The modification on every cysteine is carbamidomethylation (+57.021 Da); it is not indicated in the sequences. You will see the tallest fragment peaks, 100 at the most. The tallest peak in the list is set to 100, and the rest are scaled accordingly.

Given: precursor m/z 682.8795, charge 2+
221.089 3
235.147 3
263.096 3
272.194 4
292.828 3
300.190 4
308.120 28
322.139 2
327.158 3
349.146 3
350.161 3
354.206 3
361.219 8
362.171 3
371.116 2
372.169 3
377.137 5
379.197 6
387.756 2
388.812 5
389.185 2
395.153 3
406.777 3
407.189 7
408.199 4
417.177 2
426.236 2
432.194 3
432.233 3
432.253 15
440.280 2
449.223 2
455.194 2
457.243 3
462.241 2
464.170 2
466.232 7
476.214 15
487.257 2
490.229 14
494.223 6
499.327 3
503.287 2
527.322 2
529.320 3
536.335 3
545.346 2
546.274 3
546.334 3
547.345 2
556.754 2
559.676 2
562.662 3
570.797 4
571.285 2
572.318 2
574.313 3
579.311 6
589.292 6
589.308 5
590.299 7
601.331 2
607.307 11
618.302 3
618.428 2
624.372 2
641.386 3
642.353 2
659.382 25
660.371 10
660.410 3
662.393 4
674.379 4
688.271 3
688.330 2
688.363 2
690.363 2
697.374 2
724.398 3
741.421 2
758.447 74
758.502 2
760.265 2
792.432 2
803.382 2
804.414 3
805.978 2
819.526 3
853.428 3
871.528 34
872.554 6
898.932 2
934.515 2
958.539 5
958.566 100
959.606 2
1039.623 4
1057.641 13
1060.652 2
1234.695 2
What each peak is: int VSI = 300.190, b3 = 308.120, y3 = 361.219, a4 = 379.197, b4-H2O = 389.185, b4 = 407.189, y4 = 432.253, a5 = 466.232, b5-H2O = 476.214, b5 = 494.223, y5-H2O = 527.322, y10++ = 529.320, y5 = 545.346, a6 = 579.311, b6-H2O = 589.292, b6 = 607.307, y6-NH3 = 642.353, y6 = 659.382, p-NH3++ = 674.379, b7-H2O = 688.363, y7-NH3 = 741.421, y7 = 758.447, b8-NH3 = 803.382, y8 = 871.528, y9 = 958.566, y10-H2O = 1039.623, y10 = 1057.641
Sequence: SGYVSIVNLASVR
Conf.: 99%
Modified residues: none
Precursor mass error: -1.1 ppm
Backbone bonds with an ion: 8 of 12
From protein: Molybdenum cofactor sulfurase related protein (CCNA_00915, A0A0H3C6N0)
Species: Caulobacter vibrioides
Residues the ladder does not order: S1-Y3, S11-R13

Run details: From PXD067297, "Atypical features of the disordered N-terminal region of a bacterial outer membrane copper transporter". Organism: Caulobacter vibrioides NA1000. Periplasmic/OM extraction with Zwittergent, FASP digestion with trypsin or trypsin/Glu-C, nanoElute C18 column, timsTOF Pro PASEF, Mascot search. Sample details: strain: NA1000; medium: PYE. The proteins underwent trypsin digestion. Instrument used: timsTOF Pro.